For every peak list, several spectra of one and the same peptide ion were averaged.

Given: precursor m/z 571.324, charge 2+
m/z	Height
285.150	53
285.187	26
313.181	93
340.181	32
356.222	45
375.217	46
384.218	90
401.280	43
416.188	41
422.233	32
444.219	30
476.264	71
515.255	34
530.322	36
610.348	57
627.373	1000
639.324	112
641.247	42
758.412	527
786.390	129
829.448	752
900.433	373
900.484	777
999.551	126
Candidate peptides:
  AAVAAMPELLR (prob. 99%)
Modified residues: none
Formula: C50H88N14O14S
Monoisotopic mass: 1140.6325 Da
Explained intensity: 80%
Peak annotations:
* 401.280 = y3 +LLR
* 530.322 = y4 +E
* 627.373 = y5 +P
* 758.412 = y6 +M
* 829.448 = y7 +A
* 900.484 = y8 +A
* 999.551 = y9 +V
* 313.181 = b4
* 384.218 = b5 +A
* 515.255 = b6 +M
* 610.348 = y5-NH3
* 285.187 = a4
* 356.222 = a5
* 340.181 = internal-PEL

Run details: Organism(s): Zea mays. Acquired with CID fragmentation.